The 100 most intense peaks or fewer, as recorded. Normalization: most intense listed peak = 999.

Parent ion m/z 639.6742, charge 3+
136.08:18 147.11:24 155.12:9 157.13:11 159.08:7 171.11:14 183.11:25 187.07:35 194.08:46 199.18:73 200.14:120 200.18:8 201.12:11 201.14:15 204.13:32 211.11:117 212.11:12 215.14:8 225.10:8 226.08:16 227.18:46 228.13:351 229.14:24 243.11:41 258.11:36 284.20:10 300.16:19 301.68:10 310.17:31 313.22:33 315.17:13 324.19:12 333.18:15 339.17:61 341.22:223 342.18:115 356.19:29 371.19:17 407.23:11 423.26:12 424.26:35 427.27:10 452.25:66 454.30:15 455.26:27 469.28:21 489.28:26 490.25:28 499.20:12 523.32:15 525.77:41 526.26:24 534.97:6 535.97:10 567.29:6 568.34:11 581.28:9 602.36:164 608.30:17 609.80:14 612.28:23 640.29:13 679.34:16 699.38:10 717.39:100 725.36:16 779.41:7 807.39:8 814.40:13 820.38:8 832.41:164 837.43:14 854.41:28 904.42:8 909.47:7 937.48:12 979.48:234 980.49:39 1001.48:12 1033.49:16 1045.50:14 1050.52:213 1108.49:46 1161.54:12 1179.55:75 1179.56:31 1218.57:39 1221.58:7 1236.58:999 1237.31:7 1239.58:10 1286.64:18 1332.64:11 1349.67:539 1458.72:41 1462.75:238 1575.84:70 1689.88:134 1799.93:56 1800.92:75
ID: VQNLLIGEAFDDLREGK, 0.99
Modified residues: none
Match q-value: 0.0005
Protein match: DUF4292 domain-containing protein (SAMN05444388_101880, A0A1M5HJ96)
Taxon: Flavobacterium johnsoniae
Neutral mass: 1916.001 Da
Residues the ladder does not order: none
Peaks accounted for: 147.11 y(1) | 159.08 int. GE-CO | 171.11 int. IG | 187.07 int. GE | 199.18 int. LL-CO | 200.14 a(2) | 200.18 int. LL-CO 13C | 201.14 a(2) 13C | 204.13 y(2) | 211.11 b(2)-NH3 | 212.11 b(2)-NH3 13C | 227.18 int. LL | 228.13 b(2) | 229.14 b(2) 13C | 243.11 int. QN | 258.11 int. GEA | 284.20 int. LIG | 300.16 int. IGE | 301.68 y(5)(2+) | 315.17 y(3)-H2O | 333.18 y(3) | 341.22 int. NLL | 342.18 b(3) | 356.19 int. QNL | 371.19 int. IGEA | 427.27 a(4) | 454.30 int. NLLI | 455.26 b(4) | 469.28 int. QNLL | 489.28 y(4) | 490.25 y(8)(2+) | 525.77 y(9)(2+) | 568.34 b(5) | 581.28 y(10)-H2O(2+) | 602.36 y(5) | 699.38 y(6)-H2O | 717.39 y(6) | 779.41 y(14)-H2O(2+) | 814.40 y(7)-H2O | 832.41 y(7) | 909.47 y(16)(2+) | 979.48 y(8) | 980.49 y(8) 13C | 1033.49 y(9)-NH3 | 1050.52 y(9) | 1161.54 y(10)-H2O | 1179.56 y(10) | 1218.57 y(11)-H2O | 1236.58 y(11) | 1332.64 y(12)-NH3 | 1349.67 y(12) | 1462.75 y(13) | 1575.84 y(14) | 1689.88 y(15) | 1799.93 y(16)-H2O | 1800.92 y(16)-NH3

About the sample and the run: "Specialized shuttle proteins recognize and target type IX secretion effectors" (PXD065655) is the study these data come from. The analysed material came from Flavobacterium johnsoniae. Conditions of this sample: strain: CJ1827 (streptomycin-resistant derivative of ATCC 17061); material: cell lysate; medium: Casitone Yeast Extract (CYE); extract: anti-GFP co-immunoprecipitation after DSSO cross-linking. Proteins were proteolysed with trypsin. MS used: Q Exactive Plus. Note that fragments of known charge are reported as if singly charged.